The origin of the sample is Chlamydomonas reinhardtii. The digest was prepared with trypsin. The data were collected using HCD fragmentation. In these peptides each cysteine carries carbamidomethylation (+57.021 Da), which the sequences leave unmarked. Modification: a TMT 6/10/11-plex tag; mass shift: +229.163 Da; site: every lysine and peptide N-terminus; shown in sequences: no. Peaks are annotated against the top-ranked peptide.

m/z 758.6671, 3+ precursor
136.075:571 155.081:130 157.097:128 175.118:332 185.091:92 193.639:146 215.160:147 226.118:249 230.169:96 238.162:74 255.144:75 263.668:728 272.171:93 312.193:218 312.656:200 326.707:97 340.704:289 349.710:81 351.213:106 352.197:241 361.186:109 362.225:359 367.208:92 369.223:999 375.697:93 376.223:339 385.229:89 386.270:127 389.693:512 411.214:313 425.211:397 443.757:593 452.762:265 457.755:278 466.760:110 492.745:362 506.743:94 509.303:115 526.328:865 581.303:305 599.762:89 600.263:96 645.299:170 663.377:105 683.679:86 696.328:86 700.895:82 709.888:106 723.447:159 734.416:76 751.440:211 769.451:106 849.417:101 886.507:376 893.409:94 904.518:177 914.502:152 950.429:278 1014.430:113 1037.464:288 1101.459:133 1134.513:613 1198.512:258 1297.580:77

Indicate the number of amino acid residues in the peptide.
Peptide length = 19 residues.

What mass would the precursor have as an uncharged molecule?
It is 2272.979 Da, since (m/z − 1.00728) × 3 gives that value.

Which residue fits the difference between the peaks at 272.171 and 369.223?
The gap comes to 97.052. The residue that fits is proline (P), residue mass 97.053.

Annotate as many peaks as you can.
175.12 -> y1 +R, 272.17 -> y2 +P, 369.22 -> y3 +P, 645.30 -> y5 +M(ox)E, 386.27 -> b1 +R, 193.64 -> b1^2, 312.66 -> b3^2 +AS(ph), 361.19 -> b4^2 +P, 389.69 -> b5^2 +G, 849.42 -> b6 +A, 425.21 -> b6^2, 506.74 -> b7^2 +Y, 255.14 -> y2-17, 351.21 -> y3-18, 352.20 -> y3-17, 581.30 -> y5-64, 696.33 -> y6-64, 1014.43 -> y10-64, 1101.46 -> y11-64, 1198.51 -> y12-64, 526.33 -> b3-98, 263.67 -> b3-98^2, 312.19 -> b4-98^2, 340.70 -> b5-98^2, 751.44 -> b6-98, 376.22 -> b6-98^2, 914.50 -> b7-98, 457.76 -> b7-98^2, 155.08 -> int(PG), 157.10 -> int(PS-28), 185.09 -> int(PS), 226.12 -> int(PGA), 136.08 -> Y immonium, 230.17 -> intact tag

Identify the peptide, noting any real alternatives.
RAS(ph)PGAYPSGGGM(ox)DM(ox)EPPR (confident, 99%)

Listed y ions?
y1, y2, y3 and y5.